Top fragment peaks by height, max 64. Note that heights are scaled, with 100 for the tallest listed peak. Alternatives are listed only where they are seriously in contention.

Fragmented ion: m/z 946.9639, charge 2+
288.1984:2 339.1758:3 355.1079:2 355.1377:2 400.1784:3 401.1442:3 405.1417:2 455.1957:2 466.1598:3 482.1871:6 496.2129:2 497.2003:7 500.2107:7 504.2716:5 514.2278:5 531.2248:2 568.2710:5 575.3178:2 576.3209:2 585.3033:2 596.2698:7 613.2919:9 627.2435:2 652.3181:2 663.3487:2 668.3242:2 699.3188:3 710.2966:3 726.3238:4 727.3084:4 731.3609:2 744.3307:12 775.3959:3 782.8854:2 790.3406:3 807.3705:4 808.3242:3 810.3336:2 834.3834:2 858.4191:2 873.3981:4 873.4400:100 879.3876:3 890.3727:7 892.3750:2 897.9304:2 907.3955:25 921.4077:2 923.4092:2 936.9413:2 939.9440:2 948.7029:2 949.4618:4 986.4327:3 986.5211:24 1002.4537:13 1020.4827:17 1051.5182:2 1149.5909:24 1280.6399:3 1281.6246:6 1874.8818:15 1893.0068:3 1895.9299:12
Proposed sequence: VNGNDLMYIPNSASEIR
Match probability: 99%
Chemical formula: C80H129N23O28S; Precursor error: +1.8 ppm; Explained intensity: 64%; Bonds covered: 8 of 16; Protein match: TonB-dependent transporter Oar-like beta-barrel domain-containing protein (Fjoh_3841, A5FD66); Taxon: Flavobacterium johnsoniae; Precursor neutral mass: 1891.913 Da
Peak identities: y2 (288.20), int. GNDL (400.18), b5 (500.21), y4 (504.27), y5 (575.32), b6-NH3 (596.27), b6 (613.29), b7-H2O (726.32), b7-NH3 (727.31), b7 (744.33), y8 (873.44), b8-NH3 (890.37), b8 (907.40), y9 (986.52), b9-H2O (1002.45), b9 (1020.48), y10 (1149.59), y11 (1280.64)

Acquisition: The sample is from Flavobacterium johnsoniae. The sample: medium: CYE medium. Proteolytic enzyme: trypsin. Recorded on timsTOF Pro.